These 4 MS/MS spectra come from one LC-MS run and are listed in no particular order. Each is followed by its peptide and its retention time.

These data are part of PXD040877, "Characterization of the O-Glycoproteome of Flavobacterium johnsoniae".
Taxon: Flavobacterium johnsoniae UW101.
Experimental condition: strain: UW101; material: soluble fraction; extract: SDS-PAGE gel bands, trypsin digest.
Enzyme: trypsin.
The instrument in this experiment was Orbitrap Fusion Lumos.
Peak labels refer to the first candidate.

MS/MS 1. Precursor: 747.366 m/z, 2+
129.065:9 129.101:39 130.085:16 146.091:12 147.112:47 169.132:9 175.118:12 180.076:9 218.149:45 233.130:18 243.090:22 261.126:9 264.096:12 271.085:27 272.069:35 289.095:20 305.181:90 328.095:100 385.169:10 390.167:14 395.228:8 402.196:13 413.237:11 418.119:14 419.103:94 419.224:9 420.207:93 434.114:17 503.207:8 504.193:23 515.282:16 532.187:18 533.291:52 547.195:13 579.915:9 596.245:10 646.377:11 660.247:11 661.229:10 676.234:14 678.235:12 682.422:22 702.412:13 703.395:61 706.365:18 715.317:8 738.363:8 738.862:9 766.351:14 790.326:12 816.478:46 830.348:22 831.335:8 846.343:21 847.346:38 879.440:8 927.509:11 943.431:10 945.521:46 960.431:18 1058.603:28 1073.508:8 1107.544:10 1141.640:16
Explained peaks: 147.112 -> y1, 218.149 -> y2, 305.181 -> y3, 420.207 -> y4, 533.291 -> y5, 646.377 -> y6, 703.395 -> y7, 816.478 -> y8, 945.521 -> y9, 1058.603 -> y10, 289.095 -> b2, 129.101 -> y1-H2O, 130.085 -> y1-NH3, 402.196 -> y4-H2O, 515.282 -> y5-H2O, 927.509 -> y9-H2O, 1141.640 -> y11-CH4SO, 271.085 -> b2-H2O, 272.069 -> b2-NH3, 418.119 -> b3-H2O, 419.103 -> b3-NH3, 532.187 -> b4-NH3, 660.247 -> b5-H2O, 661.229 -> b5-NH3, 830.348 -> b7-H2O, 831.335 -> b7-NH3, 943.431 -> b8-H2O, 738.363 -> precursor-H2O^2, 233.130 -> internal-M[Oxidation]I-CO, 261.126 -> internal-M[Oxidation]I, 390.167 -> internal-M[Oxidation]IE, 413.237 -> internal-IELG, 738.862 -> precursor-H2O^2 M+1
Candidate: QC[Carbamidomethyl]M[Oxidation]IELGILN[Deamidated]SAK
Confidence: very high, 99%
Retention time: 36.0 min

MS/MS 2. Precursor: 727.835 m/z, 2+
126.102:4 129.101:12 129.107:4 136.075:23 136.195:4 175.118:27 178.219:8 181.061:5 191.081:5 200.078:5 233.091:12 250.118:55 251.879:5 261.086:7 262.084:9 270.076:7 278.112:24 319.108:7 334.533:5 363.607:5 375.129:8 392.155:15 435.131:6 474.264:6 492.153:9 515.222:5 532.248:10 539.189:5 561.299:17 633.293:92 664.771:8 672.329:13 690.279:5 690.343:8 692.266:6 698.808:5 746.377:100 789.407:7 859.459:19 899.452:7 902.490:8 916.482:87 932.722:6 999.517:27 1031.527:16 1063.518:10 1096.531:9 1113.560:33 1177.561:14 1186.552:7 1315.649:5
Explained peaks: 175.118 -> y1, 532.248 -> y4, 633.293 -> y5, 746.377 -> y6, 859.459 -> y7, 916.482 -> y8, 1063.518 -> y9, 1177.561 -> y10, 278.112 -> b2, 392.155 -> b3, 539.189 -> b4, 515.222 -> y4-NH3, 899.452 -> y8-NH3, 999.517 -> y9-CH4SO, 1113.560 -> y10-CH4SO, 261.086 -> b2-NH3, 375.129 -> b3-NH3, 692.266 -> b6-NH3, 250.118 -> a2, 262.084 -> internal-NM[Oxidation], 319.108 -> internal-NM[Oxidation]G, 136.075 -> Imm-Y
Candidate: NYNM[Oxidation]GLITNNER
Confidence: very high, 99%
Retention time: 25.4 min

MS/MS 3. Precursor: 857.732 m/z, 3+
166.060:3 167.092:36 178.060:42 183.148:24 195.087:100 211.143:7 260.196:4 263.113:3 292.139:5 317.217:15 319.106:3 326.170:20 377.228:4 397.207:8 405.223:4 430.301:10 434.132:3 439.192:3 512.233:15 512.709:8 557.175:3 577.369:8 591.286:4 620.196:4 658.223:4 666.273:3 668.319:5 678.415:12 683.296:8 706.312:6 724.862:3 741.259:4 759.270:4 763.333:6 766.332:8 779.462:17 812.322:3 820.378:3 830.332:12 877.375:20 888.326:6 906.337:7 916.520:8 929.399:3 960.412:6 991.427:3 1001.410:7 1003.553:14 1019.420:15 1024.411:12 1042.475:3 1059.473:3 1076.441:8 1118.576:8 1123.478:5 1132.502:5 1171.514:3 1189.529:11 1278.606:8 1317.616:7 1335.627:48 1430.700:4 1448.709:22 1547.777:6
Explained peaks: 260.196 -> y2, 317.217 -> y3, 430.301 -> y4, 577.369 -> y5, 678.415 -> y6, 779.462 -> y7, 916.520 -> y8, 1003.553 -> y9, 1118.576 -> y10, 1278.606 -> y11, 1335.627 -> y12, 668.319 -> y12^2, 1448.709 -> y13, 724.862 -> y13^2, 1547.777 -> y14, 195.087 -> b2, 292.139 -> b3, 405.223 -> b4, 591.286 -> b6, 706.312 -> b7, 763.333 -> b8, 877.375 -> b9, 439.192 -> b9^2, 1024.411 -> b10, 512.709 -> b10^2, 1123.478 -> b11, 1317.616 -> y12-H2O, 1430.700 -> y13-H2O, 960.412 -> b10-CH4SO, 1059.473 -> b11-CH4SO, 167.092 -> a2, 377.228 -> a4, 183.148 -> internal-PI-CO, 211.143 -> internal-PI, 319.106 -> internal-GNM[Oxidation], 326.170 -> internal-PID, 397.207 -> internal-PIDA, 434.132 -> internal-N[Deamidated]GNM[Oxidation], 512.233 -> internal-PIDAN[Deamidated]
Candidate: GHPIDAN[Deamidated]GNM[Oxidation]VIGC[Carbamidomethyl]DSHTTFLGLK
Confidence: very high, 98%
Retention time: 31.7 min

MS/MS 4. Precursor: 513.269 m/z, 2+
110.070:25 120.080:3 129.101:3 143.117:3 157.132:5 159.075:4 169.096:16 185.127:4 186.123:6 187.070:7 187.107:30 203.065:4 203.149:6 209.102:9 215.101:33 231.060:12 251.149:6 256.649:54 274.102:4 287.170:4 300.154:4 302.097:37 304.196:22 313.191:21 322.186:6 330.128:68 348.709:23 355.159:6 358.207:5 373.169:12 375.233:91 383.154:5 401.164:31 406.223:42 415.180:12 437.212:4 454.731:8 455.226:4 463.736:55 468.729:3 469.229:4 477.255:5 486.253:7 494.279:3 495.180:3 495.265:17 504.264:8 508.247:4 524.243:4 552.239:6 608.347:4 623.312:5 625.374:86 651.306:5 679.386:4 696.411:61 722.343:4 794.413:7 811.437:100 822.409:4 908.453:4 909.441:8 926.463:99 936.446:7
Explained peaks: 203.149 -> y1, 304.196 -> y2, 375.233 -> y3, 256.649 -> y4^2, 625.374 -> y5, 313.191 -> y5^2, 696.411 -> y6, 348.709 -> y6^2, 811.437 -> y7, 406.223 -> y7^2, 926.463 -> y8, 463.736 -> y8^2, 215.101 -> b2, 330.128 -> b3, 401.164 -> b4, 651.306 -> b6, 722.343 -> b7, 186.123 -> y1-NH3, 287.170 -> y2-NH3, 358.207 -> y3-NH3, 494.279 -> y4-H2O, 495.265 -> y4-NH3, 608.347 -> y5-NH3, 679.386 -> y6-NH3, 794.413 -> y7-NH3, 908.453 -> y8-H2O, 909.441 -> y8-NH3, 454.731 -> y8-H2O^2, 455.226 -> y8-NH3^2, 383.154 -> b4-H2O, 187.107 -> a2, 373.169 -> a4, 623.312 -> a6, 504.264 -> precursor-H2O^2, 157.132 -> internal-AL-CO, 159.075 -> internal-DA-CO, 185.127 -> internal-AL, 187.070 -> internal-DA, 203.065 -> internal-DD-CO, 209.102 -> internal-HA, 231.060 -> internal-DD, 251.149 -> internal-LH, 300.154 -> internal-DAL, 302.097 -> internal-DDA, 322.186 -> internal-ALH, 415.180 -> internal-DDAL, 437.212 -> internal-DALH, 110.070 -> Imm-H
Candidate: VDDALHATR[Dimethyl]
Confidence: high, 90%
Retention time: 22.6 min